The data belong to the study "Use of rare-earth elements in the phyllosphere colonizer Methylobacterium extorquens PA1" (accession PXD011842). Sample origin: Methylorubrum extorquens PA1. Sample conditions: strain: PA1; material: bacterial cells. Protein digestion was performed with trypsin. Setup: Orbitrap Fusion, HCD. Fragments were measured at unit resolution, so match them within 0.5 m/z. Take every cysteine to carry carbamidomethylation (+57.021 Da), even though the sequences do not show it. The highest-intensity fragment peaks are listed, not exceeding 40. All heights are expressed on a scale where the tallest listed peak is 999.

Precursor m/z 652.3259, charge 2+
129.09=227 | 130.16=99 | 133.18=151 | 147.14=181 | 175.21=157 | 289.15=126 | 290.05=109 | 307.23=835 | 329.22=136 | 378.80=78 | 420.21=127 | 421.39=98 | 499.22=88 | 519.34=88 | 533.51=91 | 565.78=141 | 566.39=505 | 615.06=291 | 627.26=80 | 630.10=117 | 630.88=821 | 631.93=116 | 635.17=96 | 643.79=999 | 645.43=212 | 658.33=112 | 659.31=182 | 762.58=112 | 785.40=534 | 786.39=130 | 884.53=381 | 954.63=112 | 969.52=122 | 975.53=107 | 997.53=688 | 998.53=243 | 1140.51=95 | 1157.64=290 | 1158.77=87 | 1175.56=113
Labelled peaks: 147.14 [y1], 307.23 [y2], 420.21 [y3], 519.34 [y4], 975.53 [y9], 566.39 [y10^2+], 329.22 [b2], 785.40 [b7], 884.53 [b8], 997.53 [b9], 1157.64 [b10], 129.09 [y1-18], 289.15 [y2-18], 1140.51 [b10-17], 969.52 [a9], 643.79 [parent-18^2+], 786.39 [b7 isotope], 998.53 [b9 isotope], 1158.77 [b10 isotope]
Ranking:
#1 (carb)-ERNVGGEVLCK (0.40)
Observed mass: 1302.637 Da